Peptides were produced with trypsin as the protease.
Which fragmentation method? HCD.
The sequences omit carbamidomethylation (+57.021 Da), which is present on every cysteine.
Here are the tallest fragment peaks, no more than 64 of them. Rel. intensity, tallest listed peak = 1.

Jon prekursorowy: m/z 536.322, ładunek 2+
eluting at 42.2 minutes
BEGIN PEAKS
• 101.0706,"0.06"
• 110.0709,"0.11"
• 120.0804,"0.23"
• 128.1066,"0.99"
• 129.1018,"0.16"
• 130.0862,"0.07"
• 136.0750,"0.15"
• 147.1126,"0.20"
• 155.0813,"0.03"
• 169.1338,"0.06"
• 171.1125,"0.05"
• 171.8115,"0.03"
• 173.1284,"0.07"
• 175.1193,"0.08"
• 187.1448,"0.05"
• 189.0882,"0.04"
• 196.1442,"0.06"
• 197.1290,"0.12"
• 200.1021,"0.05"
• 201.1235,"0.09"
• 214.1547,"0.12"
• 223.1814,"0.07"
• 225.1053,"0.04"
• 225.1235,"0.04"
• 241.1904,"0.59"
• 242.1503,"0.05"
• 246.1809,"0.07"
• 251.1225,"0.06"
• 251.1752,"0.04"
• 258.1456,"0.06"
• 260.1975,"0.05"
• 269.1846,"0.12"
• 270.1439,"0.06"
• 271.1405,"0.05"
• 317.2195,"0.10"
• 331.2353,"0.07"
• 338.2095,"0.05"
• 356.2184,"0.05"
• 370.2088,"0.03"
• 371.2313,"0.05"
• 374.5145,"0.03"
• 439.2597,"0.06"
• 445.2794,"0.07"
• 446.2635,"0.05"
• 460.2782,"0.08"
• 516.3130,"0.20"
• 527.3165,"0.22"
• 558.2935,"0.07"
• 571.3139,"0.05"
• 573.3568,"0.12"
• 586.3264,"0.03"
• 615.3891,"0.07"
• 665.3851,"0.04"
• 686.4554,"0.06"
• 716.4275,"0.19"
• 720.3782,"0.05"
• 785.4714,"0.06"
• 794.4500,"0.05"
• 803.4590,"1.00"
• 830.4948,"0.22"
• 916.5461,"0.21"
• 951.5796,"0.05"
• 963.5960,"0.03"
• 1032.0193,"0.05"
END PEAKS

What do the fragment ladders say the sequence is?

With a charge of 2+, the precursor at m/z 536.322 amounts to 1070.629 Da as a neutral molecule.

y series, read from the C-terminus, starting from water plus a proton (19.018):
y1 147.1126: +128.0948 = K
y2 246.1809: +99.0683 = V
y3 317.2195: +71.0386 = A
y4 445.2794: +128.0599 = Q
y5 516.3130: +71.0336 = A
y6 615.3891: +99.0761 = V
y7 716.4275: +101.0384 = T
y8 803.4590: +87.0315 = S
y9 916.5461: +113.0871 = L/I
Final y -> MH+: 155.09 = L/I with the terminal +42.01

b ladder (N-terminus first), start = proton (1.007):
b(n) 269.1846: +268.1773 = an unresolved gap
b(n) 356.2184: +87.0338 = S

Sequence matched: (ac)-LLSTVAQAVK (theoretical mass 1070.634 Da). The mass differences alone cannot distinguish L from I.

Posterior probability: 99%
Ions assigned: 803.46 (y8); 128.11 (a1); 241.19 (a2); 527.32 (parent-H2O²⁺); 916.55 (y9); 516.31 (y5); 147.11 (y1); 716.43 (y7); 129.10 (y1-H2O); 269.18 (b2); 317.22 (y3); 201.12 (internal-LS); 173.13 (internal-LS-CO); 130.09 (y1-NH3); 246.18 (y2); 615.39 (y6); 445.28 (y4); 439.26 (b4-H2O); 101.07 (immonium Q); 356.22 (b3); 171.11 (internal-VA); 200.10 (internal-AQ); 271.14 (internal-AQA); 338.21 (b3-H2O); 189.09 (internal-ST); 251.18 (b2-H2O); 370.21 (internal-VAQA)